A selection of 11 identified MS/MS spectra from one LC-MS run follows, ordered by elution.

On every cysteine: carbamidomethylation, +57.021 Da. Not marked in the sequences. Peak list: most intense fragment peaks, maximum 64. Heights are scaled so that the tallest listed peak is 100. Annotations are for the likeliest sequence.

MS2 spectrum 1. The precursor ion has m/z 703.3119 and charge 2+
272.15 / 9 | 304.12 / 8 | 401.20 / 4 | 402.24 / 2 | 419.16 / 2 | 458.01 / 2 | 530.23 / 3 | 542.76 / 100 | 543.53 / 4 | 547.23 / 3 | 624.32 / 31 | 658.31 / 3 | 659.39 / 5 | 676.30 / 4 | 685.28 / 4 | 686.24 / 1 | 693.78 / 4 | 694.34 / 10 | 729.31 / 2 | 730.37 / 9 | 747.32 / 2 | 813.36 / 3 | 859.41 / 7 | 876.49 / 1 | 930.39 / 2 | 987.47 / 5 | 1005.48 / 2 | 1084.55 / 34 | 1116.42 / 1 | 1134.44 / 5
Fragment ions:
272.15: y_2
530.23: y_4
659.39: y_5
730.37: y_6
859.41: y_7
930.39: y_8
1084.55: y_10
542.76: y_10++
624.32: y_11++
419.16: b_4
547.23: b_6
676.30: b_7
747.32: b_8
1005.48: b_10
1134.44: b_11
304.12: b_3-H2O
658.31: b_7-H2O
729.31: b_8-H2O
1116.42: b_11-H2O
694.34: p-H2O++
Peptide call: ASYPGAEAEEEPR
ID confidence: 0.99
Elemental formula: C59H88N16O24 | Monoisotopic mass: 1404.6157 Da | Mass error: -4.6 ppm | Cleavages seen: 10 of 12

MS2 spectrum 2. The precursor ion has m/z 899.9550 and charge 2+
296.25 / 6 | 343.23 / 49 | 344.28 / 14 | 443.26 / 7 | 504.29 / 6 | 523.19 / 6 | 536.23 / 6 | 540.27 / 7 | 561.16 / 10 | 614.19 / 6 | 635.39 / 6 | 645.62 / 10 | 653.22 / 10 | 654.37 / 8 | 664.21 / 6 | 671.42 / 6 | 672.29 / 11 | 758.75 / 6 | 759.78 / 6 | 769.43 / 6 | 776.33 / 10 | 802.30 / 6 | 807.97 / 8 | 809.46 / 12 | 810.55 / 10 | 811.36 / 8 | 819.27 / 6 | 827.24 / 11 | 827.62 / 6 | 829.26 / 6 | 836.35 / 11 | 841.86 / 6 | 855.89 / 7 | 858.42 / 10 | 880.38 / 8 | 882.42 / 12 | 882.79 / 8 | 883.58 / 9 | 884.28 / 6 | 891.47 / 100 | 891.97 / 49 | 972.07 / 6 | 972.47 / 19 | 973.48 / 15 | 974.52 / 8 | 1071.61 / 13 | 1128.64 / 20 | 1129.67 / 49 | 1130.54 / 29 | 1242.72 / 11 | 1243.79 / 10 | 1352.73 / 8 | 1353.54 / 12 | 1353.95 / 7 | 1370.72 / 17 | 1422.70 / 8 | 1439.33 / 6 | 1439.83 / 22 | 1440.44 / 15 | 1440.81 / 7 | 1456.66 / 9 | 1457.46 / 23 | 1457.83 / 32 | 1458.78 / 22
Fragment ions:
343.23: y_3
972.47: y_10
1071.61: y_11
536.23: y_11++
1128.64: y_12
671.42: b_6
1456.66: b_15
1352.73: y_14-NH3
540.27: b_5-H2O
653.22: b_6-H2O
809.46: b_8-H2O
Peptide call: EGKDQIGVGNCGAAVPVK
ID confidence: 0.90
Elemental formula: C75H127N23O26S | Monoisotopic mass: 1797.9043 Da | Mass error: -4.9 ppm | Cleavages seen: 4 of 17

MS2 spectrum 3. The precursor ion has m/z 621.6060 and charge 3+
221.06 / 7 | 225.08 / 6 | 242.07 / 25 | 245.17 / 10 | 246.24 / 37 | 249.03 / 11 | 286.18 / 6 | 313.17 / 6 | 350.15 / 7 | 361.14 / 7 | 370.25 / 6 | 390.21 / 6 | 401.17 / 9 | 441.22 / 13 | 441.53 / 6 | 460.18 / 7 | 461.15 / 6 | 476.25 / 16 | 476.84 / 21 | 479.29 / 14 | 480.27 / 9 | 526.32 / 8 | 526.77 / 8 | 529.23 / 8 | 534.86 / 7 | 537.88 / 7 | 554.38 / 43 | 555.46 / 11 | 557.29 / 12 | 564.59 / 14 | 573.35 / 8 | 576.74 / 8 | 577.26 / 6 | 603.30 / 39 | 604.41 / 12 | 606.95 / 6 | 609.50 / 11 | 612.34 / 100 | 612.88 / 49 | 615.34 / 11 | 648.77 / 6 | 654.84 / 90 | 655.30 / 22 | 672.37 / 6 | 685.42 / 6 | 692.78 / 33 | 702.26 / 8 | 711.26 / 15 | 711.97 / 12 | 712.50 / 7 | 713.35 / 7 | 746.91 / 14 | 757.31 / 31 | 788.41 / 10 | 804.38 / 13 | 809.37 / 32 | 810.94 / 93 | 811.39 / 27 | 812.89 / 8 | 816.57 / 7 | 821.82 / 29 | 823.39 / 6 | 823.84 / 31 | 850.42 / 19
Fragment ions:
246.24: y_2
361.14: y_3
460.18: y_4
573.35: y_5
564.59: y_10++
612.88: y_11++
692.78: y_12++
757.31: y_13++
821.82: y_14++
850.42: y_15++
221.06: b_2
350.15: b_3
479.29: b_4
702.26: b_12++
809.37: b_14++
Peptide call: YGEECPASHQMLVDAR
ID confidence: 0.99
Elemental formula: C77H119N23O27S2 | Monoisotopic mass: 1861.8087 Da | Mass error: -6.7 ppm | Cleavages seen: 10 of 15

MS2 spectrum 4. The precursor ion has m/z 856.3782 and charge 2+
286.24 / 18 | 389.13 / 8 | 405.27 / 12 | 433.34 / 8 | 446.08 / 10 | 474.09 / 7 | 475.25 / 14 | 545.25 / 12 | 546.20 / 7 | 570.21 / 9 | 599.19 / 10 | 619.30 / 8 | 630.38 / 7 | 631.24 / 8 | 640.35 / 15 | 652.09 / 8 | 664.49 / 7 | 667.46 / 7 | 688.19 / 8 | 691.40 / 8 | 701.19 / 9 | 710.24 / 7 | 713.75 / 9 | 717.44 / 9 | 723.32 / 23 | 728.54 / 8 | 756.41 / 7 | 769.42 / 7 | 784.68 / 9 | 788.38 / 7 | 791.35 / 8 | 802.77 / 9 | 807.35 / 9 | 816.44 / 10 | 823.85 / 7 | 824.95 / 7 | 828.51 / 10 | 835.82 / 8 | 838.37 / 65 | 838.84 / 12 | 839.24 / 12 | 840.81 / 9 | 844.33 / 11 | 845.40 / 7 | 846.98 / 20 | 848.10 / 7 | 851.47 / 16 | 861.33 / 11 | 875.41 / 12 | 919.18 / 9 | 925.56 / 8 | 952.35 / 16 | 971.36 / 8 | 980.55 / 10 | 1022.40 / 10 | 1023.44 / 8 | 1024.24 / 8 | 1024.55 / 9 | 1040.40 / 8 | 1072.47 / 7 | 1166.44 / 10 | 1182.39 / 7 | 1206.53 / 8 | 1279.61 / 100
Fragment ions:
723.32: y_6
851.47: y_8
980.55: y_9
1182.39: y_11
1279.61: y_12
640.35: y_12++
286.24: b_3
433.34: b_4
861.33: b_8
599.19: b_6-H2O
971.36: b_10-H2O
1072.47: b_11-H2O
405.27: a_4
Peptide call: LGDFPSDEGATCTSVR
ID confidence: 0.90
Elemental formula: C70H110N20O28S | Monoisotopic mass: 1710.7519 Da | Mass error: -5.9 ppm | Cleavages seen: 6 of 15

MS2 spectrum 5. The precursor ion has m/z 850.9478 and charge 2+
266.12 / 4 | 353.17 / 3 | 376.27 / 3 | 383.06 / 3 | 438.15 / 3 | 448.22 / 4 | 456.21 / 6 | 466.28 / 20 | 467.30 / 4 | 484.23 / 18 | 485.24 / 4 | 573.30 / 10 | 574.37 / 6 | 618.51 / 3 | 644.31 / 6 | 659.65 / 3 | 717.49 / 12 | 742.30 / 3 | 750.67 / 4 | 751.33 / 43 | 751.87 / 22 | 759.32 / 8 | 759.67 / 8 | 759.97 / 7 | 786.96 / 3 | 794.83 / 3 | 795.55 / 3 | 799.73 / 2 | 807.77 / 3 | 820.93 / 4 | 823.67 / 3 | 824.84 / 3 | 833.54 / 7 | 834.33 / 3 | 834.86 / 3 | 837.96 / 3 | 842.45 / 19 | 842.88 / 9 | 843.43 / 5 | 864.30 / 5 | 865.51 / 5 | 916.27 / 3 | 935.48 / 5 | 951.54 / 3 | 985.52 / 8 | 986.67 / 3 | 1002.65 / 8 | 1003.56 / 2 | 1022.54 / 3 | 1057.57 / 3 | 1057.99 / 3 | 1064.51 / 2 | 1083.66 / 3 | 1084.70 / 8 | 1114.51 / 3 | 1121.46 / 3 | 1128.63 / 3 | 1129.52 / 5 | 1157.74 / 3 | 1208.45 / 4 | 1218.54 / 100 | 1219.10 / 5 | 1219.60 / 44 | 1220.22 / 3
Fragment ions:
573.30: y_5
644.31: y_6
864.30: y_8
951.54: y_9
759.32: y_14++
1057.57: b_10
1128.63: b_11
353.17: a_4
466.28: a_5
842.88: p-NH3++
Peptide call: LAPVLQQSGYAPAETR
ID confidence: 0.90
Elemental formula: C75H121N21O24 | Monoisotopic mass: 1699.8893 Da | Mass error: -4.9 ppm | Cleavages seen: 5 of 15

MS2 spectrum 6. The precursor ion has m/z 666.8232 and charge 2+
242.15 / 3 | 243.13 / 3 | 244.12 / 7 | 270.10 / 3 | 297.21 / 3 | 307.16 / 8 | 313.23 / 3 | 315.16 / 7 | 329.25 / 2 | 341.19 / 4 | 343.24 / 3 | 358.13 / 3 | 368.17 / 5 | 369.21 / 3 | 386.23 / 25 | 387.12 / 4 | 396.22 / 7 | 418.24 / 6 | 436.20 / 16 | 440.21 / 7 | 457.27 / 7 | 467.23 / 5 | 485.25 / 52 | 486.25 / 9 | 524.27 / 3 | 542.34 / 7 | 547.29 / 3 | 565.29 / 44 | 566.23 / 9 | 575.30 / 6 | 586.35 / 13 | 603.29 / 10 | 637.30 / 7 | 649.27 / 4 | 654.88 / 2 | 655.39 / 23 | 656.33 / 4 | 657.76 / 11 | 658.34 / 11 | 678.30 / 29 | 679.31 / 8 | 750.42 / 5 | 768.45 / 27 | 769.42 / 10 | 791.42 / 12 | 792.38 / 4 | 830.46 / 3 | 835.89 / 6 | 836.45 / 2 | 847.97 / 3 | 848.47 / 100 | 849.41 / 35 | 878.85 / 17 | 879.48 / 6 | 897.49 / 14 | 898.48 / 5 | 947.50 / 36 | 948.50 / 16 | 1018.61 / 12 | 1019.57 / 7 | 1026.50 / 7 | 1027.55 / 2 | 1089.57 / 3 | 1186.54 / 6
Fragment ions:
307.16: y_2
436.20: y_3
565.29: y_4
678.30: y_5
791.42: y_6
396.22: y_6++
848.47: y_7
947.50: y_8
1018.61: y_9
1089.57: y_10
603.29: y_11++
244.12: b_3
315.16: b_4
386.23: b_5
485.25: b_6
542.34: b_7
655.39: b_8
768.45: b_9
897.49: b_10
1026.50: b_11
1186.54: b_12
418.24: y_3-H2O
547.29: y_4-H2O
830.46: y_7-H2O
297.21: b_4-H2O
368.17: b_5-H2O
467.23: b_6-H2O
524.27: b_7-H2O
637.30: b_8-H2O
750.42: b_9-H2O
879.48: b_10-H2O
358.13: a_5
457.27: a_6
657.76: p-H2O++
387.12: b_5 isotope
486.25: b_6 isotope
566.23: y_4 isotope
656.33: b_8 isotope
679.31: y_5 isotope
769.42: b_9 isotope
792.38: y_6 isotope
849.41: y_7 isotope
898.48: b_10 isotope
948.50: y_8 isotope
1019.57: y_9 isotope
1027.55: b_11 isotope
Peptide call: AGDAAVGLLEECK
ID confidence: 0.99
Elemental formula: C55H93N15O21S | Monoisotopic mass: 1331.6391 Da | Mass error: -5.5 ppm | Cleavages seen: 11 of 12

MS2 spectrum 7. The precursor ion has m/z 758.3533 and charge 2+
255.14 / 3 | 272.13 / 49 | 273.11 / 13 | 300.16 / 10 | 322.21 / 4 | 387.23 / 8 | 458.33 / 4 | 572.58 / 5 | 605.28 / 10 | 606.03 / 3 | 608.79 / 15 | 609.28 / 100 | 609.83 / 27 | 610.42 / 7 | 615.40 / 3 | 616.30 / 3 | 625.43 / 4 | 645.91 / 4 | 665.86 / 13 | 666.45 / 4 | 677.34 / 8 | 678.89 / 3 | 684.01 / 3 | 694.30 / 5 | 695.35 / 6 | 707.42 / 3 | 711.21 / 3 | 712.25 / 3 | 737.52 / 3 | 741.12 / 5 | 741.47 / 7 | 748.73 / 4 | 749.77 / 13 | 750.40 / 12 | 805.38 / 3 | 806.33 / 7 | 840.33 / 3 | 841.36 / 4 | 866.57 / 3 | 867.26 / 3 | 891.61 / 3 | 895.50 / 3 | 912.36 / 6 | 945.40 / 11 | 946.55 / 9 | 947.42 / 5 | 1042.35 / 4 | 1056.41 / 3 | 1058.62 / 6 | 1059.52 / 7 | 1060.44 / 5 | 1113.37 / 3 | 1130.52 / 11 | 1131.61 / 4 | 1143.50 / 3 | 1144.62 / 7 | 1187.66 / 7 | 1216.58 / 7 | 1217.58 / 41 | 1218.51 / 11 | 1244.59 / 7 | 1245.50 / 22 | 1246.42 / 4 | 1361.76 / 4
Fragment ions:
387.23: y_3
458.33: y_4
605.28: y_5
805.38: y_7
609.28: y_11++
300.16: b_3
711.21: b_7
840.33: b_8
1058.62: b_10
1244.59: b_12
255.14: y_2-NH3
694.30: b_7-NH3
272.13: a_3 or y_2
Peptide call: DALPENAEAFADPR
ID confidence: 0.99
Elemental formula: C65H98N18O24 | Monoisotopic mass: 1514.7001 Da | Mass error: -5.3 ppm | Cleavages seen: 7 of 13

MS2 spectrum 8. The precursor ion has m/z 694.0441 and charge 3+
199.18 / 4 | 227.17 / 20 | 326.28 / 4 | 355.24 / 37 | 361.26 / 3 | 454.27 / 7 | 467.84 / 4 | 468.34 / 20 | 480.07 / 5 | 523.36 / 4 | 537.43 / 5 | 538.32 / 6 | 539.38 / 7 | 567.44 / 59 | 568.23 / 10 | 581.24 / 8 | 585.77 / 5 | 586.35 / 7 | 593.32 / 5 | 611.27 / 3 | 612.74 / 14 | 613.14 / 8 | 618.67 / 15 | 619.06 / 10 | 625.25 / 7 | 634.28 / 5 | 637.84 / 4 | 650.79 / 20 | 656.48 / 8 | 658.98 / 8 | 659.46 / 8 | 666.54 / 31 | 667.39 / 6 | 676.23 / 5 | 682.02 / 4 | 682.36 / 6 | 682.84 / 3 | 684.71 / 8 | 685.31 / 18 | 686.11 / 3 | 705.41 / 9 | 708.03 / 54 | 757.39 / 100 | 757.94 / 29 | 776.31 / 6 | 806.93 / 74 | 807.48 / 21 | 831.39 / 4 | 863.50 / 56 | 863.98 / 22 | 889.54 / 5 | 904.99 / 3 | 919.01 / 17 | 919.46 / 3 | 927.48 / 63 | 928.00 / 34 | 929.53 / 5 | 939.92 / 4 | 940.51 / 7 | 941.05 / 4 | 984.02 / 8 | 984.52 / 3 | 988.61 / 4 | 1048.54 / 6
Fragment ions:
650.79: y_12++
708.03: y_13++
757.39: y_14++
806.93: y_15++
863.50: y_16++
927.48: y_17++
618.67: y_17+++
984.02: y_18++
656.48: y_18+++
227.17: b_2
355.24: b_3
468.34: b_4
567.44: b_5
666.54: b_6
988.61: b_9-H2O
199.18: a_2
539.38: a_5
667.39: b_6 isotope
Peptide call: ILQLVVNPEDEGKLNAEAK
ID confidence: 0.99
Elemental formula: C91H154N24O31 | Monoisotopic mass: 2079.1212 Da | Mass error: -5.1 ppm | Cleavages seen: 7 of 18

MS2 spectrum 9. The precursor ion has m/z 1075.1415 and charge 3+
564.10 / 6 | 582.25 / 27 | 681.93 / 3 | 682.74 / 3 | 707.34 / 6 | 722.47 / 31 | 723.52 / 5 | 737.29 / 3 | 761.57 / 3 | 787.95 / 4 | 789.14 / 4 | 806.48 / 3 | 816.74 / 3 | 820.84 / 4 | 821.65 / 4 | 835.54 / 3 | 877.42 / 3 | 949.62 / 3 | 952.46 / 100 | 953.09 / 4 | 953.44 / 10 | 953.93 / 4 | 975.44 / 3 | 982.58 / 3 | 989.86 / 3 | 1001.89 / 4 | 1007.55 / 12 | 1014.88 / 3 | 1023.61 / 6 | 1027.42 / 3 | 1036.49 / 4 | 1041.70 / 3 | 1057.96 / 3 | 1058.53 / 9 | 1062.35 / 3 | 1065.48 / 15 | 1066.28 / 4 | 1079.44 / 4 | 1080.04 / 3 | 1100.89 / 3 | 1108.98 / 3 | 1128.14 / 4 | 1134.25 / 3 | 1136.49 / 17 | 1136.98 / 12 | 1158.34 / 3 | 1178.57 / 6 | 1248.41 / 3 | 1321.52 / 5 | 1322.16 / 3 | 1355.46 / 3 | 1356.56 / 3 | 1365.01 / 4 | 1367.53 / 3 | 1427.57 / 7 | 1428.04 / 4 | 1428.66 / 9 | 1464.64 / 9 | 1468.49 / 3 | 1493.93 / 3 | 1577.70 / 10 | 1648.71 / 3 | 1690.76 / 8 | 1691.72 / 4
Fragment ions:
952.46: y_8
1065.48: y_9
1178.57: y_10
1108.98: y_20++
1321.52: y_24++
582.25: b_7
1007.55: b_11
1023.61: b_21++
1080.04: b_22++
1136.49: b_23++
722.47: y_6-H2O
877.42: b_10-NH3
1036.49: a_12
723.52: y_6-H2O isotope
1066.28: y_9 isotope
Peptide call: APGDAAVPNTLGYGANDCDDALIPDYVNGCK
ID confidence: 0.90
Elemental formula: C136H207N37O50S2 | Monoisotopic mass: 3222.4234 Da | Mass error: -6.4 ppm | Cleavages seen: 5 of 30

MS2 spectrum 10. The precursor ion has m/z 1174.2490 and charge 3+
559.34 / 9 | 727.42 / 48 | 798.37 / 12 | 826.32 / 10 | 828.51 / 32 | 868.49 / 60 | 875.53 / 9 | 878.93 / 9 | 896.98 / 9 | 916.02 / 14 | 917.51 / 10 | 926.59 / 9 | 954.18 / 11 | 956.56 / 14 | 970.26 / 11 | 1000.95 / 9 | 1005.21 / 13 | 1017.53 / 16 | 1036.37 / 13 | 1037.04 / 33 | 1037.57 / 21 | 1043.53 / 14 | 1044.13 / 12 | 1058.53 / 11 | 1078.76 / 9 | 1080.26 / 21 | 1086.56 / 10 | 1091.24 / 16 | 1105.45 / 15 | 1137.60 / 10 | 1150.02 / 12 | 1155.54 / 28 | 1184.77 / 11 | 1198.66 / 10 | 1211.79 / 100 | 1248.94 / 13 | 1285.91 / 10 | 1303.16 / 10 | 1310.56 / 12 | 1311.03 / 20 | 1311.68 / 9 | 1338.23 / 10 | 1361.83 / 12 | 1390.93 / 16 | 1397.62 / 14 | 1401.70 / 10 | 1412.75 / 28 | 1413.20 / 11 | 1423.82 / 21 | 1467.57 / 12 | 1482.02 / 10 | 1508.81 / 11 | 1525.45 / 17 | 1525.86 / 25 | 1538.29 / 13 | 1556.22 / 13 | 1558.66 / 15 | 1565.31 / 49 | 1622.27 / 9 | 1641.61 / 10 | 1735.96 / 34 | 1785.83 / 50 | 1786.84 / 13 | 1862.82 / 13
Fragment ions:
559.34: y_5
727.42: y_7
828.51: y_8
956.56: y_9
1043.53: y_10
1211.79: y_12
1412.75: y_14
1525.86: y_15
1735.96: y_17
868.49: y_17++
916.02: y_28+++
1423.82: y_29++
1467.57: y_30++
1565.31: y_32++
1044.13: y_32+++
1622.27: y_33++
1558.66: b_15
1785.83: b_18
1155.54: b_23++
1397.62: b_28++
1482.02: b_30++
1538.29: b_31++
1508.81: y_15-NH3
1105.45: b_11-NH3
1338.23: b_27-H2O++
1401.70: a_14
1786.84: b_18 isotope
Peptide call: NYNPVSTSAGMGHLEAGVPILSNPASQTPALDVGR
ID confidence: 0.90
Elemental formula: C151H242N44O51S | Monoisotopic mass: 3519.7416 Da | Mass error: -4.7 ppm | Cleavages seen: 16 of 34

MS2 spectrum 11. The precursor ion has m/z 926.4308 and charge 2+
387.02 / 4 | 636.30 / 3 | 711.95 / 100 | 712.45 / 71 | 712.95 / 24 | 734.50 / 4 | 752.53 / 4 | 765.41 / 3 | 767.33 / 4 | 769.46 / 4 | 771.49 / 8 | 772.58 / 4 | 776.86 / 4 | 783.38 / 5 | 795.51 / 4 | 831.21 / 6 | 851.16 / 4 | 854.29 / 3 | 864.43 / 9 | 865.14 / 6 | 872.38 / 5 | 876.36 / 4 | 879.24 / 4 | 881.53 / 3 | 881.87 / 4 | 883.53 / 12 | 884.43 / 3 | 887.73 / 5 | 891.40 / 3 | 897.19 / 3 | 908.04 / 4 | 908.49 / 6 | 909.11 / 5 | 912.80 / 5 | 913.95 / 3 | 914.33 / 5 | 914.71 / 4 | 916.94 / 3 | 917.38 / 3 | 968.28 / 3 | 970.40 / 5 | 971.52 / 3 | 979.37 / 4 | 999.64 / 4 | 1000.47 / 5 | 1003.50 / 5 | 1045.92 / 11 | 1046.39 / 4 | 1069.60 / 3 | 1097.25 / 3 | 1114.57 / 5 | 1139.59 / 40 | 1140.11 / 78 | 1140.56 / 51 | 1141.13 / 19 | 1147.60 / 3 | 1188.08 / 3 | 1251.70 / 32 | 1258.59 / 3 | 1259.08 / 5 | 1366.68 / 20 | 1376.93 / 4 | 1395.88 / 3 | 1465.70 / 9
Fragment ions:
636.30: y_6
783.38: y_7
1251.70: y_11
1366.68: y_12
1465.70: y_13
1069.60: b_10
765.41: y_7-H2O
Peptide call: GEAEVDPELEFDFGAVK
ID confidence: 0.90
Elemental formula: C83H122N18O30 | Monoisotopic mass: 1850.8574 Da | Mass error: -5.6 ppm | Cleavages seen: 5 of 16

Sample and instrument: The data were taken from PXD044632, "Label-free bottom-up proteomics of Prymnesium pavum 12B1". The sample was sourced from Prymnesium parvum. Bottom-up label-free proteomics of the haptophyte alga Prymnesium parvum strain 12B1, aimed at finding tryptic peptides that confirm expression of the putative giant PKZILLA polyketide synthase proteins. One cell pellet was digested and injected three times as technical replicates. Experimental condition: strain: 12B1; material: lyophilized cell pellet; extract: tryptic peptides (urea/SDS lysate). Protease: trypsin. Mass spectrometer: Orbitrap Fusion. Fragmentation method: CID. Low-resolution MS/MS; allow 0.5 m/z on fragment masses.